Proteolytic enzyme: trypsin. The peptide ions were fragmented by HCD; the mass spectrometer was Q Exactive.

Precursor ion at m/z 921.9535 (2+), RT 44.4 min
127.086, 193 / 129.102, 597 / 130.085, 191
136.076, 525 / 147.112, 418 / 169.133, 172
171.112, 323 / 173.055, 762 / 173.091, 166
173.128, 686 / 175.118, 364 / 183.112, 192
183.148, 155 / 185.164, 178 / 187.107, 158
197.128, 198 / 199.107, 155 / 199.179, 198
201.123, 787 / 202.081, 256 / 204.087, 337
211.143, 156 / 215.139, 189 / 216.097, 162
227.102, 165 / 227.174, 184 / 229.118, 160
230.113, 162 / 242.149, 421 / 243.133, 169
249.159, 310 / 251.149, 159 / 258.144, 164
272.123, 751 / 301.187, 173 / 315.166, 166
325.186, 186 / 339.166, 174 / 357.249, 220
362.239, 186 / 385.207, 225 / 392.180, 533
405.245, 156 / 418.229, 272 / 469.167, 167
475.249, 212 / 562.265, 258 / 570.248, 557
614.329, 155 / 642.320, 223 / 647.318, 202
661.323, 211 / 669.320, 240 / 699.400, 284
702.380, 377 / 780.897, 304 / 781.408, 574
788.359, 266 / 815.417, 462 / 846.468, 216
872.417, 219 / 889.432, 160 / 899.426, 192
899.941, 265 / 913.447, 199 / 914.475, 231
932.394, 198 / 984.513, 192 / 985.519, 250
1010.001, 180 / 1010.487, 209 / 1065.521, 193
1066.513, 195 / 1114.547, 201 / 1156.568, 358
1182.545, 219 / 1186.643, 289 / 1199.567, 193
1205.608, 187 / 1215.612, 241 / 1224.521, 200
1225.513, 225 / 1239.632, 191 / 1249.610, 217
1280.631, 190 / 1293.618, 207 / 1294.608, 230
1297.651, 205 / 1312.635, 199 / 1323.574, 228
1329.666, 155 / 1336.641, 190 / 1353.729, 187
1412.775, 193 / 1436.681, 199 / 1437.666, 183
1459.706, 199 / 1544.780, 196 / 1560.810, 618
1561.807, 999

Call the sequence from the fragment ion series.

Since the precursor at m/z 921.9535 has charge 2+, its neutral mass is 1841.892 Da.

y series read C-terminus first; origin at water plus a proton (19.018):
y1 147.112: +128.094 = K
y ion 815.417: +668.305 = a gap of unknown composition
y ion 914.475: +99.058 = V
y ion 985.519: +71.044 = A
y ion 1114.547: +129.028 = E
y ion 1215.612: +101.065 = T
y ion 1329.666: +114.054 = N
Subtract the last y ion from the whole peptide (MH+): 513.23 = a gap of unknown composition

Stepping through the b ions from the N-terminus, beginning from a proton (1.007):
b ion 173.055: +172.048 = a gap (could be D + G, in either order)
b ion 272.123: +99.068 = V
b ion 385.207: +113.084 = L/I
b ion 1293.618: +908.411 = a gap of unknown composition

Given the precursor mass, the b ion at 385.207 and the y ion at 1329.666 break bonds that are 129.03 apart: E
Given the precursor mass, the b ion at 1293.618 and the y ion at 815.417 break bonds that are 265.13 apart: a gap (could be H + Q, in either order)
Given the precursor mass, the b ion at 1293.618 and the y ion at 147.112 break bonds that are 403.18 apart: a gap of unknown composition

These singly charged ions give only part of the sequence: <172.048>VLENTEAV<265.13><403.18>K. Any L could be I.

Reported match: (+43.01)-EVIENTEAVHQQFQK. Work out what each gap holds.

172.048: (+43.01)-E, 172.048 by calculation
265.13: HQ, 265.117 by calculation
403.18: QFQ, 403.186 by calculation
Its calculated mass is 1841.891 Da, and the precursor gives 1841.892.

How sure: 90%
Assigned peaks:
y(1)-H2O: 129.102
y(1)-NH3: 130.085
y(1): 147.112
b(1): 173.055
y(2)-NH3: 258.144
b(2): 272.123
b(3): 385.207
b(11)^2: 647.318
y(5)-NH3: 661.323
y(6): 815.417
precursor-NH3^2: 913.447
y(7): 914.475
y(8): 985.519
b(9)-H2O: 1010.487
y(9): 1114.547
y(10): 1215.612
b(11): 1293.618
y(11)-NH3: 1312.635
y(11): 1329.666